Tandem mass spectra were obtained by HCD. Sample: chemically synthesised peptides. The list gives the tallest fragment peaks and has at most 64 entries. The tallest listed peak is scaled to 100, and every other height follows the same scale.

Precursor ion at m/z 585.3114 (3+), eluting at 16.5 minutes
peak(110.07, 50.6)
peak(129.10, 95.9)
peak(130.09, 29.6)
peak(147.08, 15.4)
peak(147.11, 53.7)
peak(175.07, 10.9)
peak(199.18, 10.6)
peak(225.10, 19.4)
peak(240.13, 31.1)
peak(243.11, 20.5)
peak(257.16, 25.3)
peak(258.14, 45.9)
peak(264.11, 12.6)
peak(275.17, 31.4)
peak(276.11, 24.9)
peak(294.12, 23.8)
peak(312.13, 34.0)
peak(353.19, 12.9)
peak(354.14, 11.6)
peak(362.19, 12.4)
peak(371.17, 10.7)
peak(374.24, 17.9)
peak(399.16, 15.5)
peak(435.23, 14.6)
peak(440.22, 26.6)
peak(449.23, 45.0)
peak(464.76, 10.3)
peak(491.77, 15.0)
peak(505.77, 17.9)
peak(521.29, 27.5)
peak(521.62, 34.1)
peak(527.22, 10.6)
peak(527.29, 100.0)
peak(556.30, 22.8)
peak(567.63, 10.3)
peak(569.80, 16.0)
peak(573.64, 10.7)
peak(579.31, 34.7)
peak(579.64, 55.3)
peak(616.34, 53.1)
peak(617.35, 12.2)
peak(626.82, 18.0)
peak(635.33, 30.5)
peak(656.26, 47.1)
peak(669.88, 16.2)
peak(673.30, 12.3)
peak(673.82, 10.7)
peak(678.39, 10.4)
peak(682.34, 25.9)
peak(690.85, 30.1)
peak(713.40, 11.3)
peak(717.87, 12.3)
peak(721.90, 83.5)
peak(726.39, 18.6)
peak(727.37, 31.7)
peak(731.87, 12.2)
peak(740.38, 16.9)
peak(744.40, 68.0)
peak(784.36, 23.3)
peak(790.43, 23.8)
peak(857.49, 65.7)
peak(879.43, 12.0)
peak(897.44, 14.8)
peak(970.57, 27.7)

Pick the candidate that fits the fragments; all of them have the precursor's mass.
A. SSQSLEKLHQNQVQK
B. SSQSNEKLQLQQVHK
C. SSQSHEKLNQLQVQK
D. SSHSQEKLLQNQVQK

Which one? D, SSHSQEKLLQNQVQK. Compare the matched b and y ions: 13 for A, 4 for B, 17 for C and 23 for D.

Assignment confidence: 99%
Annotation:
- y1 +K, 147.11
- y2 +Q, 275.17
- y3 +V, 374.24
- y5 +NQ, 616.34
- y6 +Q, 744.40
- y7 +L, 857.49
- y8 +L, 970.57
- y11^2 +QEK, 678.39
- y12^2 +S, 721.90
- y13^2 +H, 790.43
- y13^3, 527.29
- y14^3 +S, 556.30
- b2 +SS, 175.07
- b3 +H, 312.13
- b4 +S, 399.16
- b5 +Q, 527.22
- b6 +E, 656.26
- b7 +K, 784.36
- b8 +L, 897.44
- b8^2, 449.23
- b9^2 +L, 505.77
- b10^2 +Q, 569.80
- b11^2 +N, 626.82
- b12^2 +Q, 690.85
- b13^2 +V, 740.38
- y1-H2O, 129.10
- y1-NH3, 130.09
- y2-H2O, 257.16
- y2-NH3, 258.14
- y6-NH3, 727.37
- y11-NH3^2, 669.88
- y12-NH3^2, 713.40
- b3-H2O, 294.12
- b8-H2O, 879.43
- b8-H2O^2, 440.22
- b12-NH3^2, 682.34
- b13-NH3^2, 731.87
- a2, 147.08
- a4, 371.17
- precursor-H2O^3, 579.31
- precursor-NH3^3, 579.64
- internal-SH, 225.10
- internal-QN, 243.11
- H immonium, 110.07